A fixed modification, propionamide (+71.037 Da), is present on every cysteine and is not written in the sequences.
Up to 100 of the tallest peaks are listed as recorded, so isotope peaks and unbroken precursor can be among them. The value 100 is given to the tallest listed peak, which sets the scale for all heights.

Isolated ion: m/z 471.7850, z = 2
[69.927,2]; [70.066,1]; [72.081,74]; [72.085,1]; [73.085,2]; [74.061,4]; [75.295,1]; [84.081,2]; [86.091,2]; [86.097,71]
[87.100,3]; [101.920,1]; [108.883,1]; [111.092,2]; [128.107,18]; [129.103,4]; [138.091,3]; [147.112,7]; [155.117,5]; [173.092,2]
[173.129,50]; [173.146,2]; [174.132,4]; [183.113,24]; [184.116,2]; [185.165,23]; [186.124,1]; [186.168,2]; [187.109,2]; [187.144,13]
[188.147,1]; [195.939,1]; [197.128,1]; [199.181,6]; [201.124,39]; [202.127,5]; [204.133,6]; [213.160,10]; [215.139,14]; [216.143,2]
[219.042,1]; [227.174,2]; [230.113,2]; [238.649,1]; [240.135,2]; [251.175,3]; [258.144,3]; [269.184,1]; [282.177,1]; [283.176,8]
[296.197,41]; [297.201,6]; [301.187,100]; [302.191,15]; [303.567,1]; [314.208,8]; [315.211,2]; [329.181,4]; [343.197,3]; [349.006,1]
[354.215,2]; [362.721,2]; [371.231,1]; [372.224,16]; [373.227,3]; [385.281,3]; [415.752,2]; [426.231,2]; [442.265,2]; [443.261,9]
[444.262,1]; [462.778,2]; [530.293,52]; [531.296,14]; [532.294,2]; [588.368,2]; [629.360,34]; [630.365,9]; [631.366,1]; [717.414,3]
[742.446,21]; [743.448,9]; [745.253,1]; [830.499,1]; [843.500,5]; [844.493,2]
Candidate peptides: {"VTLVSAAPGK": "99%"}
Elemental formula: C42H75N11O13; Theoretical neutral mass: 941.5546 Da; Precursor error: +0.9 ppm; Bond coverage: 9 of 9; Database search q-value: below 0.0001; Source protein: Acyl-coenzyme A thioesterase 13 (ACOT13, F6QGE6); Location: 111-120; Taxon: Bos taurus
Fragment ions:
70.066	imm(P)
72.081	imm(V)
73.085	imm(V) M+1
74.061	imm(T)
84.081	imm(K-NH3)
86.097	imm(L/I)
87.100	imm(L/I) M+1
129.103	y1-H2O
147.112	y1
173.129	a2
174.132	a2 M+1
183.113	b2-H2O
184.116	b2-H2O M+1
185.165	LV-CO internal
186.124	y2-H2O
186.168	LV-CO internal M+1
187.109	y2-NH3
187.144	TL-CO internal
188.147	TL-CO internal M+1
197.128	TL-H2O internal
201.124	b2
202.127	b2 M+1
204.133	y2
213.160	LV internal
215.139	TL internal
216.143	TL internal M+1
230.113	SAA internal
240.135	AAP internal
258.144	VSA internal
283.176	y3-H2O
296.197	b3-H2O
297.201	b3-H2O M+1
301.187	y3
302.191	y3 M+1
314.208	b3
315.211	b3 M+1
329.181	VSAA internal
354.215	y4-H2O
362.721	y8-H2O++
371.231	LVSA internal
372.224	y4
373.227	y4 M+1
426.231	y5-NH3
443.261	y5
444.262	y5 M+1
462.778	parent-H2O++
530.293	y6
531.296	y6 M+1
532.294	y6 M+2
629.360	y7
630.365	y7 M+1
631.366	y7 M+2
742.446	y8
743.448	y8 M+1
843.500	y9

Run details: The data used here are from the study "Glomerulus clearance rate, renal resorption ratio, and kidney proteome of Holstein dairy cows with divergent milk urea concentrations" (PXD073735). Taxonomy: Bos taurus. Sample details: strain: German Holstein; material: kidney cortex and medulla; medium: total mixed ration, 15% crude protein. Protein cleavage by trypsin. Instrument used: Q Exactive HF.